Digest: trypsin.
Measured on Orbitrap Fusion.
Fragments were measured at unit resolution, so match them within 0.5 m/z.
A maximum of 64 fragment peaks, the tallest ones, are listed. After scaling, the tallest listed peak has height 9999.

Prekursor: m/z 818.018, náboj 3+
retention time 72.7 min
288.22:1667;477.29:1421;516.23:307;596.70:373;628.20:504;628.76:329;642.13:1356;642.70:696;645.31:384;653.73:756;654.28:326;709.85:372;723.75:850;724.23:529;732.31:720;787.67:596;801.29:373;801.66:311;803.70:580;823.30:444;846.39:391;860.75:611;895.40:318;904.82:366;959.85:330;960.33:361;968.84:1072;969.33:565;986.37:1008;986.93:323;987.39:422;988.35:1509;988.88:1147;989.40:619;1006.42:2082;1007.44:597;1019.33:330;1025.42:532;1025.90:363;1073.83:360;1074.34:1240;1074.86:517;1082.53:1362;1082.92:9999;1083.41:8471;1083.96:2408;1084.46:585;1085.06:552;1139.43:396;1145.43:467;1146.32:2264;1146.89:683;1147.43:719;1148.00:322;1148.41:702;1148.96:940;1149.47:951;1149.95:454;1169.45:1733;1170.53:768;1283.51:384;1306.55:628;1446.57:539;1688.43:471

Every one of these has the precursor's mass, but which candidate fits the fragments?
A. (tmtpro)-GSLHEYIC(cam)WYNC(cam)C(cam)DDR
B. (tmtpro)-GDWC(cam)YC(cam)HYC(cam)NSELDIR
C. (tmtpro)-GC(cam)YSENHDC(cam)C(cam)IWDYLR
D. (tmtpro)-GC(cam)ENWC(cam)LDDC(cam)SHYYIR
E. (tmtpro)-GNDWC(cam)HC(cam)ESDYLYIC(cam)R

(tmtpro)-GDWC(cam)YC(cam)HYC(cam)NSELDIR, listed as B.

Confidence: almost certain
Ions assigned: y2 (288.22), b2 (477.29), y4 (516.23), y5-NH3 (628.20), b7 2+ (642.13), y10 2+ (653.73), b8 2+ (723.75), y6 (732.31), b9 2+ (803.70), b4 (823.30), y7 (846.39), b10 2+ (860.75), b12-H2O 2+ (959.85), b12 2+ (968.84), b5 (986.37), y14 2+ (988.88), y8 (1006.42), y8 isotope (1007.44), b13 2+ (1025.42), b14-H2O 2+ (1073.83), b14 2+ (1082.92), b15 2+ (1139.43), b6 (1146.32), y9 (1169.45), y9 isotope (1170.53), b7 (1283.51), y10 (1306.55), b8 (1446.57)